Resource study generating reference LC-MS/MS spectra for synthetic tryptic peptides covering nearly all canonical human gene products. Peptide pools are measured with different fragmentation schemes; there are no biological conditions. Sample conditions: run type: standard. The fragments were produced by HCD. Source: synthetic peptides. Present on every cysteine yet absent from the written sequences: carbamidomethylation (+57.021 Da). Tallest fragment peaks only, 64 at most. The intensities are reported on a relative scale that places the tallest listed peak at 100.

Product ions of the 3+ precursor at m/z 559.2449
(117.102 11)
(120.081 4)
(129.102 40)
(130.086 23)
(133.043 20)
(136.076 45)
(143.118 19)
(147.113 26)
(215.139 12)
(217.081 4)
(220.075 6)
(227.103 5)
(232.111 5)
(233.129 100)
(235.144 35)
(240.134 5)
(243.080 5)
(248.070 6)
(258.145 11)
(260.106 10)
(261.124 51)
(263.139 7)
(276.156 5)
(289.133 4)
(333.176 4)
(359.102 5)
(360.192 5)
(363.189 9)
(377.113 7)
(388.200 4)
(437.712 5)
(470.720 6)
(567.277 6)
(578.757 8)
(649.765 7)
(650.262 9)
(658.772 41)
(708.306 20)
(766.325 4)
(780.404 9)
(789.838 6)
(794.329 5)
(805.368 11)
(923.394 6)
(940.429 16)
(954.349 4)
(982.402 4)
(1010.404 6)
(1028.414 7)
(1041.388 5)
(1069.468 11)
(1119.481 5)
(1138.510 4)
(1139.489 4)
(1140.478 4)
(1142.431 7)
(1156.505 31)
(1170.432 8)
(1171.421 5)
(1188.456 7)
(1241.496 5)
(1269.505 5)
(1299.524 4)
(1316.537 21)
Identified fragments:
| m/z | ion |
|---|---|
| 120.08 | Imm-F |
| 129.10 | y1-H2O |
| 130.09 | y1-NH3 |
| 133.04 | Imm-C(cam) |
| 136.08 | Imm-Y |
| 147.11 | y1 |
| 217.08 | int(SE) |
| 220.08 | int(CS-CO) |
| 232.11 | int(VC-CO) |
| 233.13 | a2 |
| 235.14 | int(YV-CO) |
| 248.07 | int(CS) |
| 258.15 | y2-H2O |
| 260.11 | int(VC) |
| 261.12 | b2 |
| 263.14 | int(YV) |
| 276.16 | y2 |
| 359.10 | int(CSE-H2O) |
| 360.19 | b3 |
| 363.19 | y3 |
| 377.11 | int(CSE) |
| 470.72 | y8++ |
| 567.28 | y5 |
| 578.76 | y10++ |
| 649.77 | y11-H2O++ |
| 650.26 | y11-NH3++ |
| 658.77 | y11++ |
| 708.31 | y12++ |
| 780.40 | y7 |
| 789.84 | y13++ |
| 940.43 | y8 |
| 1069.47 | y9 |
| 1139.49 | y10-NH3 |
| 1156.51 | y10 |
| 1316.54 | y11 |
What it could be:
1. PYVCSECGRGFSEK (0.99)
Chemical formula: C70H106N20O24S2
Monoisotopic mass: 1674.7130 Da
Intensity explained: 78%
Measured neutral mass: 1674.713 Da
Residues the ladder does not order: G8-R9, G10-F11